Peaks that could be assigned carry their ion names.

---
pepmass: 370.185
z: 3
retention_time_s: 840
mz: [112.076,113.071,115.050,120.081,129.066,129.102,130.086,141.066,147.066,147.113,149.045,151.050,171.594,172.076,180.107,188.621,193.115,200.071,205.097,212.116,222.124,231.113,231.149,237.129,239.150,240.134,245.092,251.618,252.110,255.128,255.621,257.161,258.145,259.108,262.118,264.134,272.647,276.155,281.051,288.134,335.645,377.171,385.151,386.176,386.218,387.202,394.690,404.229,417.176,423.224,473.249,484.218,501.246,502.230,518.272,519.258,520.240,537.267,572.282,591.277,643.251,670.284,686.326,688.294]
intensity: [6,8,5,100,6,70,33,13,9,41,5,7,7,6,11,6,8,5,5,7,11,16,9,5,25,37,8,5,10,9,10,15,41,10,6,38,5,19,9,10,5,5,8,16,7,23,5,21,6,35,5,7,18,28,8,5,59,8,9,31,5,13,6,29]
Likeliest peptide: no reliable match

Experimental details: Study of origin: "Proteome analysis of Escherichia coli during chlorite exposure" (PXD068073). The analysed material came from Escherichia coli. Purified Spy bands digested with trypsin (SP3), SPE cleanup, 20 ng peptides; Vanquish Neo nanoLC, AuroraXT C18 column, 35 min gradient, Orbitrap Astral DDA. Proteins were proteolysed with trypsin. Source instrument: Orbitrap Astral.